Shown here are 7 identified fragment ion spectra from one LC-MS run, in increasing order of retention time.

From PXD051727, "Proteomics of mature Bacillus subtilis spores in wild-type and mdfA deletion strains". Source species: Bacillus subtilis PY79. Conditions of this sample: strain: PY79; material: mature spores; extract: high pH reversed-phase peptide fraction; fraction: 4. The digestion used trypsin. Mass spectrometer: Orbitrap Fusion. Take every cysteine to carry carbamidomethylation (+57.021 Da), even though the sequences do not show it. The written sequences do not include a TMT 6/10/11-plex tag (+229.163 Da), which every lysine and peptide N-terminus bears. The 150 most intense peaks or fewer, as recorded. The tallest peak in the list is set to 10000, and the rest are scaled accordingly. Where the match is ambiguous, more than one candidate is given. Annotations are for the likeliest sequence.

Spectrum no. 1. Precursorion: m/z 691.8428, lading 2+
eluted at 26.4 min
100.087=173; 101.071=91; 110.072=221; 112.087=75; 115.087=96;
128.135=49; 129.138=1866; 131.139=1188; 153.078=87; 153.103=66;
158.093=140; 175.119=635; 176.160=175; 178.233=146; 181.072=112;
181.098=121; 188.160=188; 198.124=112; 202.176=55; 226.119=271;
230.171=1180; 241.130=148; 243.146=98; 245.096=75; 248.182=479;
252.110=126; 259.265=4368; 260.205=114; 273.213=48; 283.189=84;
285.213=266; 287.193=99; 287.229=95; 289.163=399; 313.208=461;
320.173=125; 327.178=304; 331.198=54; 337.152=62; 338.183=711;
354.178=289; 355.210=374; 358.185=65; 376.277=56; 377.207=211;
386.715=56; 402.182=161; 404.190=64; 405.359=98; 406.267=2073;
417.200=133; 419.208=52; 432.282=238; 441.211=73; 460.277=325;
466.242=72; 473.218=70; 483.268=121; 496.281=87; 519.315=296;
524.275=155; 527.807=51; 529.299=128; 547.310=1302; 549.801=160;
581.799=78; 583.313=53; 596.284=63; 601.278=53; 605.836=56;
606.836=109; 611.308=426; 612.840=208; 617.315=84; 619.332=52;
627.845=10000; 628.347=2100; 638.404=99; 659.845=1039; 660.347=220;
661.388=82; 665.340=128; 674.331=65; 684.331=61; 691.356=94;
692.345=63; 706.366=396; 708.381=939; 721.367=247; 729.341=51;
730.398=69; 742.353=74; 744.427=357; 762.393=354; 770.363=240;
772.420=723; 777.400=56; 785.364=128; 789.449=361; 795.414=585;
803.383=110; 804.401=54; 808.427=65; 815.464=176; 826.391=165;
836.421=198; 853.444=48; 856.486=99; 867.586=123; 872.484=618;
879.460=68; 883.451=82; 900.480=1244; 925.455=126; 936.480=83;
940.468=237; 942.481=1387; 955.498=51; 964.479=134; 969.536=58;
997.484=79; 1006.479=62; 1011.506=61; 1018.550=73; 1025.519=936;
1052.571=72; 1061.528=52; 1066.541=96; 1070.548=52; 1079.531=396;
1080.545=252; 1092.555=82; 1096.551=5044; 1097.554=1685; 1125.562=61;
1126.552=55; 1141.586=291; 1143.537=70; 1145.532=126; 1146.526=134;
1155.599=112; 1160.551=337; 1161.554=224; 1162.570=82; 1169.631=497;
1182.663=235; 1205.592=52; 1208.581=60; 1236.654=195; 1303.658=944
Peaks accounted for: 175.12 y1, 419.21 y3, 1006.48 y8, 377.21 b1, 524.28 b2, 611.31 b3, 836.42 b5, 964.48 b6, 1061.53 b7, 158.09 y1-NH3, 355.21 y3-CH4SO, 402.18 y3-NH3, 483.27 y4-CH4SO, 708.38 y6-CH4SO, 795.41 y7-CH4SO, 942.48 y8-CH4SO, 460.28 b2-CH4SO, 547.31 b3-CH4SO, 772.42 b5-CH4SO, 900.48 b6-CH4SO, 496.28 a2, 583.31 a3, 808.43 a5, 936.48 a6, 659.85 p-CH4SO^2, 101.07 imm Q, 112.09 imm R-NH3, 230.17 cleaved tag, 128.14 reporter, 129.14 reporter, 131.14 reporter, 660.35 p-CH4SO^2+i
First choice: M(+15.99)FSPQQPM(+15.99)R
Match probability: 0.90
Modified residues: oxidation on M1 and oxidation on M8
Calculated mass: 1381.6685 Da
Explained intensity: 26%
Neutral mass: 1381.671 Da

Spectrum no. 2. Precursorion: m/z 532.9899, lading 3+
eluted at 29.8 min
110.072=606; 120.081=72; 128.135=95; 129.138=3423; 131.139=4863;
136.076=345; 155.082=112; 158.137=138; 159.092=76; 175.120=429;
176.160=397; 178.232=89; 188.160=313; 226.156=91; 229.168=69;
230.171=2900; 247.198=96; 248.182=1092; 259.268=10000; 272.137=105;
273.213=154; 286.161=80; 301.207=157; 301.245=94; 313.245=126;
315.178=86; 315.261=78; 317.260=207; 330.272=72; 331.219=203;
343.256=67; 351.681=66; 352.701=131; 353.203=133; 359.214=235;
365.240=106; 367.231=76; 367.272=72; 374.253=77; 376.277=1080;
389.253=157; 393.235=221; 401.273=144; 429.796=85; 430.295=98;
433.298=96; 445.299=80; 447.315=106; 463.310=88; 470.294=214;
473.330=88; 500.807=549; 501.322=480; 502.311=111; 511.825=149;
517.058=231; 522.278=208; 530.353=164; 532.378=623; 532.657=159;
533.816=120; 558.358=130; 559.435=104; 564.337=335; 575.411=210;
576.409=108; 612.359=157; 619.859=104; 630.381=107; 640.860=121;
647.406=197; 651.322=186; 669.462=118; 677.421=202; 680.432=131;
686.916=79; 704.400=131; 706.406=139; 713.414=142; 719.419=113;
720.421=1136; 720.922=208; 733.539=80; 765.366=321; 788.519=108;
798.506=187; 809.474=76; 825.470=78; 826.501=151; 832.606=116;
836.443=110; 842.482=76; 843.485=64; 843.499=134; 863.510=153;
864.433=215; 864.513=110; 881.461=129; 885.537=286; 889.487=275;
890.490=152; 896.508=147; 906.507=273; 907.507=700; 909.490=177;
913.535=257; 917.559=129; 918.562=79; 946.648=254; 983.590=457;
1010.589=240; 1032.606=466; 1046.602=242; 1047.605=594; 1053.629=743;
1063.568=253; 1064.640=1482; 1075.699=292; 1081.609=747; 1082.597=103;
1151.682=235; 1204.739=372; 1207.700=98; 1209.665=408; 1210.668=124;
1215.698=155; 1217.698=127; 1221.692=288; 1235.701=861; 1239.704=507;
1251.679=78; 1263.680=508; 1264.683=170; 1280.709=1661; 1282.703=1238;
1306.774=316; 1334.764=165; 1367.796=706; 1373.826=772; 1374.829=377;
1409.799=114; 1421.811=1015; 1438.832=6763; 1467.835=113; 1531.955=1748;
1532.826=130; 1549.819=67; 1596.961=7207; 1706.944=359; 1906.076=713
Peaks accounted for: 376.28 y1, 733.54 y2, 367.27 y2^2, 832.61 y3, 946.65 y4, 1075.70 y5, 1204.74 y6, 393.24 b1, 522.28 b2, 651.32 b3, 765.37 b4, 864.43 b5, 1221.69 b6, 365.24 a1, 836.44 a5, 1596.96 p, 136.08 imm Y, 230.17 cleaved tag, 128.14 reporter, 129.14 reporter, 131.14 reporter
First choice: YEENVKK
Match probability: 0.90
Modified residues: only the fixed ones
Calculated mass: 1595.9491 Da
Explained intensity: 30%
Neutral mass: 1595.948 Da

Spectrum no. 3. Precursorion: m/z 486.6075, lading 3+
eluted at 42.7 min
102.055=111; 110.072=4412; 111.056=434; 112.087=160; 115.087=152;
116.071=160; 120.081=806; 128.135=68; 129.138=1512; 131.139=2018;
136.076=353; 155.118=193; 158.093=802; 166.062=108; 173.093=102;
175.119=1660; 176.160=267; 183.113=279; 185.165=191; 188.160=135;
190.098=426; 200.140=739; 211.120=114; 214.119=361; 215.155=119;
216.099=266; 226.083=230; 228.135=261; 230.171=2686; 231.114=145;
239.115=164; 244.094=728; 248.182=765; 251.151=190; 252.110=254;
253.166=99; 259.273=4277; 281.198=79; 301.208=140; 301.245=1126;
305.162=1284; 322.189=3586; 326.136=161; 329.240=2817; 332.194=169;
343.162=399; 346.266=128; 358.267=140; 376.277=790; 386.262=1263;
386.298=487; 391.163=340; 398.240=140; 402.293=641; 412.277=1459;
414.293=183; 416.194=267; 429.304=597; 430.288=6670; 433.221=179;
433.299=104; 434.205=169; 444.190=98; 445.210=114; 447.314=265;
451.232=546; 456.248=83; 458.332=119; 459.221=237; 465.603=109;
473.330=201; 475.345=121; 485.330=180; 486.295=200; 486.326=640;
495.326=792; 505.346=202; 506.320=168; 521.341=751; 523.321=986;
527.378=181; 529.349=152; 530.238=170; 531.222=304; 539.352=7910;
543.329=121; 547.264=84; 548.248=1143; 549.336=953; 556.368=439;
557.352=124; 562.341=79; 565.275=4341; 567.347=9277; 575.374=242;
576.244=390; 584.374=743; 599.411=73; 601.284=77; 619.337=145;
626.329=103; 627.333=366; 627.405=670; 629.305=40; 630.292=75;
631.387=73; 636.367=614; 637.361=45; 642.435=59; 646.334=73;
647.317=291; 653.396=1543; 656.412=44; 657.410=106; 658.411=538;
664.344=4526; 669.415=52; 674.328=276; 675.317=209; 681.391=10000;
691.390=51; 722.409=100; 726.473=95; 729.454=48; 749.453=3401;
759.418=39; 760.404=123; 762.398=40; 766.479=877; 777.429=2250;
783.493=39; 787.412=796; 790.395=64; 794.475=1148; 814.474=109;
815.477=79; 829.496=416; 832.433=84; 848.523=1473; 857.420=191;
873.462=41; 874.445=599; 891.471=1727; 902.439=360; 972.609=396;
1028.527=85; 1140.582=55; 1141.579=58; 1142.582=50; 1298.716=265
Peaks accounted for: 175.12 y1, 322.19 y2, 451.23 y3, 565.28 y4, 664.34 y5, 777.43 y6, 891.47 y7, 1028.53 y8, 329.24 b1, 430.29 b2, 567.35 b3, 681.39 b4, 794.48 b5, 158.09 y1-NH3, 305.16 y2-NH3, 433.22 y3-H2O, 434.21 y3-NH3, 547.26 y4-H2O, 548.25 y4-NH3, 646.33 y5-H2O, 647.32 y5-NH3, 759.42 y6-H2O, 760.40 y6-NH3, 873.46 y7-H2O, 874.45 y7-NH3, 412.28 b2-H2O, 549.34 b3-H2O, 332.19 b4-H2O^2, 301.25 a1, 402.29 a2, 539.35 a3, 653.40 a4, 766.48 a5, 200.14 int NL-CO, 211.12 int TH-CO, 214.12 int VN, 216.10 int NE-CO, 226.08 int NE-H2O, 228.14 int NL, 239.12 int TH, 244.09 int NE, 252.11 int HN, 343.16 int VNE, 391.16 int NEF, 456.25 int LVNE, 102.06 imm E, 110.07 imm H, 112.09 imm R-NH3, 120.08 imm F, 230.17 cleaved tag, 128.14 reporter, 129.14 reporter, 131.14 reporter
First choice: VTHNLVNEFR
Match probability: 0.99
Modified residues: only the fixed ones
Calculated mass: 1456.7990 Da
Explained intensity: 72%
Neutral mass: 1456.801 Da

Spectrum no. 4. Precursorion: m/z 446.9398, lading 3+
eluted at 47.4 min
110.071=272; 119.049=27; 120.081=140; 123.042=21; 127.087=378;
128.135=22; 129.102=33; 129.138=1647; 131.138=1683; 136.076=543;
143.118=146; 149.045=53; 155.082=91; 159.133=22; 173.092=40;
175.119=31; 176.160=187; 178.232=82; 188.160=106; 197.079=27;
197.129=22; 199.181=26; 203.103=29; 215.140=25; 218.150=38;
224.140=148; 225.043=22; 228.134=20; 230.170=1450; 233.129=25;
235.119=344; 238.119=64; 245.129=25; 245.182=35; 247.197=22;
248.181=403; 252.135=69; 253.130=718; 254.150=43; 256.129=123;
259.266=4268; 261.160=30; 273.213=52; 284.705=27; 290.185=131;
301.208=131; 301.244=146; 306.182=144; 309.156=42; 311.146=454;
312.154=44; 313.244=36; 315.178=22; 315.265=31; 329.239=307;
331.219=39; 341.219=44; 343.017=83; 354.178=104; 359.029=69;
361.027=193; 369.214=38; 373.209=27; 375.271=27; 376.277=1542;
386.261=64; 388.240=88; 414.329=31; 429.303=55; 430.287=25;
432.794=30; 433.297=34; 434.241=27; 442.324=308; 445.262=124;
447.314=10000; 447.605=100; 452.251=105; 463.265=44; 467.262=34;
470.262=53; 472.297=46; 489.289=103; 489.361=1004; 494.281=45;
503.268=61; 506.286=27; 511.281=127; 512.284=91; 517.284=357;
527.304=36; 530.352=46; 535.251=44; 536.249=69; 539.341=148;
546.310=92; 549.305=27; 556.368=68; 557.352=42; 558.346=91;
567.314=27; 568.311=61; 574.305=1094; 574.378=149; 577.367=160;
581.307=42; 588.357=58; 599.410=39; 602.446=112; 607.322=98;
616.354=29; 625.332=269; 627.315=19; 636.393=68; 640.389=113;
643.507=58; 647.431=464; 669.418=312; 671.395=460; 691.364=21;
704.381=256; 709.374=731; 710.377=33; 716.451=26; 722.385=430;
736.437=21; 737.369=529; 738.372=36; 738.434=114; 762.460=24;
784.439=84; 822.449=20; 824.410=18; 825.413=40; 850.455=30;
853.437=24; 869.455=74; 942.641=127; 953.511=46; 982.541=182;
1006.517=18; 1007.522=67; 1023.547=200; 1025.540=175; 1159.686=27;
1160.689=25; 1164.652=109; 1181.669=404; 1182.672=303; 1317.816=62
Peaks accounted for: 376.28 y1, 489.36 y2, 245.18 y2^2, 602.45 y3, 301.21 b1, 388.24 b2, 517.28 b3, 574.31 b4, 737.37 b5, 850.46 b6, 273.21 a1, 489.29 a3, 546.31 a4, 709.37 a5, 136.08 imm Y, 230.17 cleaved tag, 128.14 reporter, 129.14 reporter, 131.14 reporter, 710.38 a5+i, 738.37 b5+i
First choice: ASEGYILK
Match probability: 0.99
Modified residues: only the fixed ones
Calculated mass: 1337.7960 Da
Explained intensity: 29%
Neutral mass: 1337.798 Da

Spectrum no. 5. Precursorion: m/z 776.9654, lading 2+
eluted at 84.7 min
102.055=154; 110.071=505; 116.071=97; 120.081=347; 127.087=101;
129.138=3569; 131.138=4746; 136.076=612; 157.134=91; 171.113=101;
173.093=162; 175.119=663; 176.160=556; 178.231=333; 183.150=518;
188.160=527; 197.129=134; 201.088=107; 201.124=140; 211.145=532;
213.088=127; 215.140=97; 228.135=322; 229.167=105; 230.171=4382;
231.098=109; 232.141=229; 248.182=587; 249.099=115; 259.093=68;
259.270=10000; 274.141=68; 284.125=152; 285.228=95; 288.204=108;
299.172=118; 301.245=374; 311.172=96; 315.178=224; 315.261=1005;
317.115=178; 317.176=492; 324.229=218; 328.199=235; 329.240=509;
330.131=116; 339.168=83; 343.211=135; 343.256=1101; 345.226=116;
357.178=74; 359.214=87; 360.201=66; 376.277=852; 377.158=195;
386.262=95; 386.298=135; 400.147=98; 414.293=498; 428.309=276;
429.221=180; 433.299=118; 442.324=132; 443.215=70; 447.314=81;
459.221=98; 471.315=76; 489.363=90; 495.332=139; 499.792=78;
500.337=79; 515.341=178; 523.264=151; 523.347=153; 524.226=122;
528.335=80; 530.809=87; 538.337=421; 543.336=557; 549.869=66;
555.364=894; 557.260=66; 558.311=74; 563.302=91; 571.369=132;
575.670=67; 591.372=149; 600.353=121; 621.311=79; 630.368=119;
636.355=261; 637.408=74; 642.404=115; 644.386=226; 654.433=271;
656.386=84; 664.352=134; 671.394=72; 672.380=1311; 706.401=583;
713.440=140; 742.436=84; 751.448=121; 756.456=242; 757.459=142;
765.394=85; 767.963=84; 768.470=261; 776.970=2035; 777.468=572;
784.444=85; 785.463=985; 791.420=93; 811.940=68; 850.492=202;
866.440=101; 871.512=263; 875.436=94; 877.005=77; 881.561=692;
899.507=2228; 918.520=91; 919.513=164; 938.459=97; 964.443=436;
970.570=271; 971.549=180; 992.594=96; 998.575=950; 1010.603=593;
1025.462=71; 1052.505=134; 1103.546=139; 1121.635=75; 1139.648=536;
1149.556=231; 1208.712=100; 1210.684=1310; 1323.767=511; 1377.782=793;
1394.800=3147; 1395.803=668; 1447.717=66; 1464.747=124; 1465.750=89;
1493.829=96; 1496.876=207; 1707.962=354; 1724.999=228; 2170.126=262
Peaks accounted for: 175.12 y1, 232.14 y2, 345.23 y3, 555.36 y5, 654.43 y6, 768.47 y7, 881.56 y8, 1010.60 y9, 1139.65 y10, 1210.68 y11, 343.26 b1, 414.29 b2, 543.34 b3, 672.38 b4, 785.46 b5, 899.51 b6, 998.58 b7, 1208.71 b9, 328.20 y3-NH3, 538.34 y5-NH3, 637.41 y6-NH3, 751.45 y7-NH3, 992.59 y9-H2O, 1121.64 y10-H2O, 315.26 a1, 386.30 a2, 515.34 a3, 644.39 a4, 871.51 a6, 767.96 p-H2O^2, 776.97 p^2, 311.17 int NVP, 324.23 int PLL, 330.13 int AEE, 339.17 int ELN-H2O, 357.18 int ELN, 443.22 int AEEL, 102.06 imm E, 230.17 cleaved tag, 129.14 reporter, 131.14 reporter, 777.47 p^2+i
First choice: LAEELNVPLLGR
Match probability: 0.99
Modified residues: only the fixed ones
Calculated mass: 1551.9187 Da
Explained intensity: 49%
Neutral mass: 1551.916 Da

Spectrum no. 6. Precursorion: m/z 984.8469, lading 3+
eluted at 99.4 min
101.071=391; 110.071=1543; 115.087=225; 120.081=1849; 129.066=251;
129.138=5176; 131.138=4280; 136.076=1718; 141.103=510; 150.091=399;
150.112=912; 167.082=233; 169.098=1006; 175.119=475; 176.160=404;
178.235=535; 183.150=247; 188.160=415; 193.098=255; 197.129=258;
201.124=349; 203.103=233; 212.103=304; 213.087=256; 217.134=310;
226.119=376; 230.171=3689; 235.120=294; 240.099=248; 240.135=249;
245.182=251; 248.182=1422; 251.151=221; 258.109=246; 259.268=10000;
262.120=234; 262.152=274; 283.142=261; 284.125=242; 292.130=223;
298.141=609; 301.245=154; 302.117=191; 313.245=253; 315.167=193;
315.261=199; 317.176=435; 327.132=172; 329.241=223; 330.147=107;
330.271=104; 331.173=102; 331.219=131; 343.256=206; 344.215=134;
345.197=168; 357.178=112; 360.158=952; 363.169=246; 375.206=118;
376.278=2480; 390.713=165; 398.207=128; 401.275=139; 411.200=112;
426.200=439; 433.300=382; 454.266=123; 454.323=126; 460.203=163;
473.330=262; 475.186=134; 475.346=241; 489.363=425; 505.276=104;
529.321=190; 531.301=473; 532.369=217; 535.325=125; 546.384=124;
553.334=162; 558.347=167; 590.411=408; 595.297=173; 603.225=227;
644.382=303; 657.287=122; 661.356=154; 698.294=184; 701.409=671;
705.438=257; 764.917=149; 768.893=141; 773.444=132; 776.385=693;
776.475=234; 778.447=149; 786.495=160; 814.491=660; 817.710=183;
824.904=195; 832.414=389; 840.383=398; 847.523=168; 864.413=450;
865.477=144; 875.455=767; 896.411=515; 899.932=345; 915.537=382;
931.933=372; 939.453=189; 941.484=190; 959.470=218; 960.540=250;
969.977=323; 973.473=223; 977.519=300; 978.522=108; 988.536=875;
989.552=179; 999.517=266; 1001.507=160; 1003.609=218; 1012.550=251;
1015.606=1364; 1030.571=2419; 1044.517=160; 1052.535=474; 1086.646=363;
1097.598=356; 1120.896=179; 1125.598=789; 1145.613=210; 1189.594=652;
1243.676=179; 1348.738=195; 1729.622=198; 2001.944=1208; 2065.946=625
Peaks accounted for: 376.28 y1, 489.36 y2, 245.18 y2^2, 590.41 y3, 705.44 y4, 776.48 y5, 1015.61 y8, 1086.65 y9, 329.24 b1, 531.30 b3, 644.38 b4, 701.41 b5, 814.49 b6, 915.54 b7, 1030.57 b8, 344.22 y4-H2O^2, 1012.55 b8-H2O, 301.25 a1, 786.50 a6, 240.14 int APA, 258.11 int AAD, 360.16 int DPF, 426.20 int PAAAD, 475.19 int DPFD, 120.08 imm F, 230.17 cleaved tag, 129.14 reporter, 131.14 reporter
First choice: VSDLGITDPFDMGSAMAPAAADTIK
Match probability: 0.90
Modified residues: only the fixed ones
Calculated mass: 2951.5026 Da
Explained intensity: 38%
Neutral mass: 2951.519 Da

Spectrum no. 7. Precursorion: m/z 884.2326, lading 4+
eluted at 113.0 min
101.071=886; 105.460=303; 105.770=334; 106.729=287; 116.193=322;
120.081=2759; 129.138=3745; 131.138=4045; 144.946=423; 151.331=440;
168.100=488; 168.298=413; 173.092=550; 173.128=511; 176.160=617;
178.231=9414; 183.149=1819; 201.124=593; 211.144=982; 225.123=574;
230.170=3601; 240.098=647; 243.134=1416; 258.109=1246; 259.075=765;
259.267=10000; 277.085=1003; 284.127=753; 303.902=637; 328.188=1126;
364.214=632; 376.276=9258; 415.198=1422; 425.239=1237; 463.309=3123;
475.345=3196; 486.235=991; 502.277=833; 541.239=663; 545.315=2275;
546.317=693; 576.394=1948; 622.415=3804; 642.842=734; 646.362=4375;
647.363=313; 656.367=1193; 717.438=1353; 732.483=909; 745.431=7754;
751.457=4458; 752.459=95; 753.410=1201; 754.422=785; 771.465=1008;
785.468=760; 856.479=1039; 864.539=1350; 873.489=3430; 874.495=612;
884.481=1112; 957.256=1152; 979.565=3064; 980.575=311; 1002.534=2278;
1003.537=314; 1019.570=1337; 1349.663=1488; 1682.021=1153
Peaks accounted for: 376.28 y1, 475.35 y2, 622.42 y3, 751.46 y4, 864.54 y5, 979.57 y6, 545.32 b3, 646.36 b4, 745.43 b5, 873.49 b6, 1002.53 b7, 717.44 a5, 173.13 int TV-CO, 183.15 int PI-CO, 201.12 int TV, 211.14 int PI, 225.12 int LE-H2O, 240.10 int QE-H2O, 243.13 int LE, 258.11 int QE, 259.08 int EM(+15.99)-H2O, 277.09 int EM(+15.99), 328.19 int IVD, 425.24 int PIVD, 101.07 imm Q, 120.08 imm F, 230.17 cleaved tag, 129.14 reporter, 131.14 reporter, 546.32 b3+i, 647.36 b4+i, 752.46 y4+i, 874.50 b6+i, 980.58 y6+i, 1003.54 b7+i
First choice: VTDTVQEM(+15.99)AQPIVDSLQLELVDIEFVK
Match probability: 0.90
Modified residues: oxidation on M8
Calculated mass: 3532.8992 Da
Explained intensity: 61%
Neutral mass: 3532.901 Da